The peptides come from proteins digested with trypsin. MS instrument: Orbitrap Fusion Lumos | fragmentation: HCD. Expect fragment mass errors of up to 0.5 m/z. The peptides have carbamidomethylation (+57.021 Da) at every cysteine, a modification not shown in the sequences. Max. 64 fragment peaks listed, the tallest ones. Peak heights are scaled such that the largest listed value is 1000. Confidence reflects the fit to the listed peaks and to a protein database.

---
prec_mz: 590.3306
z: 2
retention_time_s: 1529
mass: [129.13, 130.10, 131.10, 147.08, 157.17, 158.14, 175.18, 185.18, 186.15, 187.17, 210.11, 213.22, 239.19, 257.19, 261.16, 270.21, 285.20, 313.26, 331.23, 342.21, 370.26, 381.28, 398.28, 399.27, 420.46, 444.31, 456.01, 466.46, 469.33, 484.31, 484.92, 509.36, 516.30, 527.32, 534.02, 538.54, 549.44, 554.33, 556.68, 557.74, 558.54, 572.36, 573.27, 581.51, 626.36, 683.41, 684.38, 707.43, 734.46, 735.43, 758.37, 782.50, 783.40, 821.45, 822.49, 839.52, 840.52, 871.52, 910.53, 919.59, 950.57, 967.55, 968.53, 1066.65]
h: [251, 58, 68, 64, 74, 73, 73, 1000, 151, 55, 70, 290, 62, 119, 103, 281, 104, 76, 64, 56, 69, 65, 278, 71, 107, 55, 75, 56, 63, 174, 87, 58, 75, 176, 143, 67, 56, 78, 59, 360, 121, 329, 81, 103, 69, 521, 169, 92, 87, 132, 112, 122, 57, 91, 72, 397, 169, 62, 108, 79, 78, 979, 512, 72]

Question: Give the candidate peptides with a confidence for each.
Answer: LVGAGVGVEHNK
P(correct): 99%

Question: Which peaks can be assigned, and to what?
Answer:
  147.08 y_1+ +K
  261.16 y_2+ +N
  527.32 y_4+ +EH
  626.36 y_5+ +V
  683.41 y_6+ +G
  342.21 y_6++
  839.52 y_8+ +GV
  420.46 y_8++
  910.53 y_9+ +A
  456.01 y_9++
  967.55 y_10+ +G
  484.31 y_10++
  1066.65 y_11+ +V
  534.02 y_11++
  213.22 b_2+ +LV
  270.21 b_3+ +G
  554.33 b_7+
  919.59 b_10+ +VEH
  129.13 y_1-H2O+
  509.36 y_4-H2O+
  821.45 y_8-H2O+
  950.57 y_10-NH3+
  185.18 a_2+
  313.26 a_4+
  370.26 a_5+
  469.33 a_6+
  398.28 y_3+ or b_5+
  782.50 y_7+ or b_9+
  581.51 p-H2O++
  684.38 y_6+ M+1
  840.52 y_8+ M+1
  968.53 y_10+ M+1

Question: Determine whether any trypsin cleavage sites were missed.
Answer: It has none.